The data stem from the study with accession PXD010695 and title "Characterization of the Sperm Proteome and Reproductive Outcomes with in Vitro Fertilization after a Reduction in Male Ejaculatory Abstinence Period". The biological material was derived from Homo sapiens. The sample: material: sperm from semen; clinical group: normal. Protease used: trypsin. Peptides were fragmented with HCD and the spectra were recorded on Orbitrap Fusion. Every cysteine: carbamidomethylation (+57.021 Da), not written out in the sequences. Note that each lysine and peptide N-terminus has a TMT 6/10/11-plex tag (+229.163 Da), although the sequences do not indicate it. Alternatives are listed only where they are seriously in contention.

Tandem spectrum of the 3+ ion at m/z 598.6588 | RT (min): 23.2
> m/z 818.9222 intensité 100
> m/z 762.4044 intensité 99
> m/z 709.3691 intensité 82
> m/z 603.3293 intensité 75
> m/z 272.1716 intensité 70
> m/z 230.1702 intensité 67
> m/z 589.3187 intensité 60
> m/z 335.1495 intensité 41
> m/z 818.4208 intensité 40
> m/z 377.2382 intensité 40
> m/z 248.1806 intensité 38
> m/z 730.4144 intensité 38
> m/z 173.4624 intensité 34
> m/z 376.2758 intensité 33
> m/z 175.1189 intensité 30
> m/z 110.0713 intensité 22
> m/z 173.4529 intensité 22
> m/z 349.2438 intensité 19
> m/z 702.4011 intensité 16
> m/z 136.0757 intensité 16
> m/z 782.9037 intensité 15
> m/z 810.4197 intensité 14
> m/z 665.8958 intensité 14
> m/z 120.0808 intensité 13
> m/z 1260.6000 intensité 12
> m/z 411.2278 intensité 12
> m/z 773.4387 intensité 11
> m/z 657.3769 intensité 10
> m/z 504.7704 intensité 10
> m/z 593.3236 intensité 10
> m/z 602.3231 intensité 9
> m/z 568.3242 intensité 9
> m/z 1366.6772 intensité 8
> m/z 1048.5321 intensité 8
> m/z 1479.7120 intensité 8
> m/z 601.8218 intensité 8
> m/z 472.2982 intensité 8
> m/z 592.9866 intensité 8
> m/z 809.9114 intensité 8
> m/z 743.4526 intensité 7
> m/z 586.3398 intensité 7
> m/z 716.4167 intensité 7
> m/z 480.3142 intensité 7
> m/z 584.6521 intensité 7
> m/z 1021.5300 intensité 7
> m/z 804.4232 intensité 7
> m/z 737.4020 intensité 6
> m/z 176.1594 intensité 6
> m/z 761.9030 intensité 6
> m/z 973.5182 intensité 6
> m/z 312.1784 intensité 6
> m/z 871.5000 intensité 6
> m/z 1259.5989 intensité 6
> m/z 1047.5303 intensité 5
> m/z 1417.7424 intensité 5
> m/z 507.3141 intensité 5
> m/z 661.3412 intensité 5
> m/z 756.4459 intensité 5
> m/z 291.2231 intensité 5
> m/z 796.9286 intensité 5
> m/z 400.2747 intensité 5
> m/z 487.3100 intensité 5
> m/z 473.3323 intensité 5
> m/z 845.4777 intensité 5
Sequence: FPDLAAEKECR, confident
PTMs: only the fixed ones; Elemental formula: C73[13C]8H130N18[15N]2O23S; Monoisotopic mass: 1792.9548 Da; Precursor mass error: -0.1 ppm; Protein: Coiled-coil domain-containing protein 25 (CCDC25, Q86WR0); Location: 141-151; Organism: Homo sapiens; Precursor neutral mass: 1792.955 Da
Ion assignments: y1 at 175.1189 | y2 at 335.1495 | y4++ at 411.2278 | y6 at 1021.5300 | y8++ at 603.3293 | y10 at 1417.7424 | y10++ at 709.3691 | b1 at 377.2382 | b3 at 589.3187 | b4 at 702.4011 | b5 at 773.4387 | b7 at 973.5182 | b8++ at 665.8958 | b9++ at 730.4144 | y4-NH3 at 804.4232 | b8-NH3++ at 657.3769 | a1 at 349.2438 | precursor-NH3+++ at 592.9866 | imm. F at 120.0808 | tag ion at 230.1702 | precursor-NH3+++ isotope at 593.3236